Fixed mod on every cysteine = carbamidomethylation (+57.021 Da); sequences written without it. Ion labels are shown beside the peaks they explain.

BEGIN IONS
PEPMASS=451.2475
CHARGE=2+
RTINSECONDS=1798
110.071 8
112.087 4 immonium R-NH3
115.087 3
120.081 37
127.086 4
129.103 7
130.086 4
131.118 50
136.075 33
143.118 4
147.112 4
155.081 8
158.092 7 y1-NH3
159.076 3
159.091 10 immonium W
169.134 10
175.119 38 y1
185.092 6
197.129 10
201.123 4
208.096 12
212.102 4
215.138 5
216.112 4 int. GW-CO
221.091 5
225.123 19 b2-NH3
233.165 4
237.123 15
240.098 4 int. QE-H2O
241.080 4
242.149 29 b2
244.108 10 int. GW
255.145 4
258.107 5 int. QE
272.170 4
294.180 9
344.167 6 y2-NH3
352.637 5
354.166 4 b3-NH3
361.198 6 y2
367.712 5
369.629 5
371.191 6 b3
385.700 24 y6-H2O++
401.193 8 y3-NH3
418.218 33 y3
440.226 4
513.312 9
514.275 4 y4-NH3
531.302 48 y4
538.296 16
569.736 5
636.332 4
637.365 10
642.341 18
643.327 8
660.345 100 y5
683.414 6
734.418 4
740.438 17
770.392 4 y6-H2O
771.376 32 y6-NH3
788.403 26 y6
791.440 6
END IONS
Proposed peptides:
  LQELGWR | 99%
Mods: none | Molecular formula: C41H64N12O11 | Monoisotopic mass: 900.4818 Da | Error: -1.4 ppm | Backbone bonds with an ion: 6 of 6

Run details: enzyme=trypsin. Mass spectrometer: Q Exactive. Fragmentation method: HCD.